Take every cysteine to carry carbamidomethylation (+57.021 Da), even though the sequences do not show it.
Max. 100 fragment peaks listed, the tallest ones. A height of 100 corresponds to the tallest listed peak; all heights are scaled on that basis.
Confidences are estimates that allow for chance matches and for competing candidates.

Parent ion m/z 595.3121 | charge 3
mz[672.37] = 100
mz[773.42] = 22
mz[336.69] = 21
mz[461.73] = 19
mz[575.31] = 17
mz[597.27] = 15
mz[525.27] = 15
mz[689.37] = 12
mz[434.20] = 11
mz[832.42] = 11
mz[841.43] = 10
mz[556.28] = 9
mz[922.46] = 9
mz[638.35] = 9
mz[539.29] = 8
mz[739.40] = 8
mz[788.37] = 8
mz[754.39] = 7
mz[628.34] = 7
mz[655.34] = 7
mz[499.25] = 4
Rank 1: VPEAQITNSATPTTTPR
Certainty: 90%
Chemical formula: C75H126N22O28
Theoretical neutral mass: 1782.9112 Da
Precursor error: +1.8 ppm
Explained intensity: 65%
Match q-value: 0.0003
Stretches of unproven order: V1-Q5, N8-A10, T13-R17
Peaks accounted for: 336.69 [y6²⁺] | 525.27 [b5] | 539.29 [internal PEAQI] | 575.31 [y5] | 638.35 [b6] | 655.34 [y6-NH3] | 672.37 [y6] | 739.40 [b7] | 773.42 [y7] | 922.46 [b9-H2O]

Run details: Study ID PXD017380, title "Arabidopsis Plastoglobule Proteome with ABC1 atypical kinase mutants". The biological source of the sample is Arabidopsis thaliana. Thylakoids pelleted from leaf homogenate; plastoglobules released by sonication and floated on sucrose, lyophilized; SDS-PAGE, lanes cut into 7 or 9 slices, in-gel trypsin digestion; label-free nano-LC-MS/MS on Q Exactive. Recorded for this sample: strain: Col-0; time: 2.5 weeks growth; medium: soil, 16 hour photoperiod. Peptides were produced with trypsin as the protease. Recorded on Q Exactive.